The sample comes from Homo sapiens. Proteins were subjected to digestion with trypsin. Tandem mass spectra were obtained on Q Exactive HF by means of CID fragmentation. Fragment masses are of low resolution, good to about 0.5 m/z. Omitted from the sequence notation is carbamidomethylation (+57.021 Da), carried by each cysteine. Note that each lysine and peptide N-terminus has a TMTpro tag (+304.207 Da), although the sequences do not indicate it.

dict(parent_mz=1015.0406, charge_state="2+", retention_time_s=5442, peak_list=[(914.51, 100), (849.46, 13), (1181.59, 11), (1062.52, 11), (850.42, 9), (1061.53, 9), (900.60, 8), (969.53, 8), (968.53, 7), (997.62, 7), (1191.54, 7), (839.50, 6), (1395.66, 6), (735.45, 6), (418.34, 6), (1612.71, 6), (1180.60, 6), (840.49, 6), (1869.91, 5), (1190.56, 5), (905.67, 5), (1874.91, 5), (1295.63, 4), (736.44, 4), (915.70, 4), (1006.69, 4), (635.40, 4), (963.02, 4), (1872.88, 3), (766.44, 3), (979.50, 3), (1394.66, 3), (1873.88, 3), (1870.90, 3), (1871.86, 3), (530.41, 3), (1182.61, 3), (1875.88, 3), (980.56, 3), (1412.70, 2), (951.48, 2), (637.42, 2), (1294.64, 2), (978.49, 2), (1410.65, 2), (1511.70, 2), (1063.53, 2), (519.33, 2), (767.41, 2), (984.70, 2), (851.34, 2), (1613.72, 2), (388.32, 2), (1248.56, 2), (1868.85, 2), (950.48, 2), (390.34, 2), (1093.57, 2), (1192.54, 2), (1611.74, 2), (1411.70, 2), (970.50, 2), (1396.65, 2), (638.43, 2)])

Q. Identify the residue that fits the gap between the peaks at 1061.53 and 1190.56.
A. Difference 129.03, in line with glutamate (E) (residue mass 129.04).

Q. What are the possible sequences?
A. ITSENPDEGFKPS
Estimated confidence: very high

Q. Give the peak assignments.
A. y3 at 635.40, y5 at 839.50, y6 at 968.53, y8 at 1180.60, y9 at 1294.64, y12 at 1611.74, b1 at 418.34, b2 at 519.33, b4 at 735.45, b5 at 849.46, b7 at 1061.53, b8 at 1190.56, b10 at 1394.66, y6-H2O at 950.48, y6-NH3 at 951.48, a1 at 390.34

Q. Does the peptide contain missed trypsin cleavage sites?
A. None were missed.

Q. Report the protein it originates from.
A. Acetyl-CoA carboxylase 1 (ACACA, Q13085), residues 510 to 522 (shared; other genes: 1).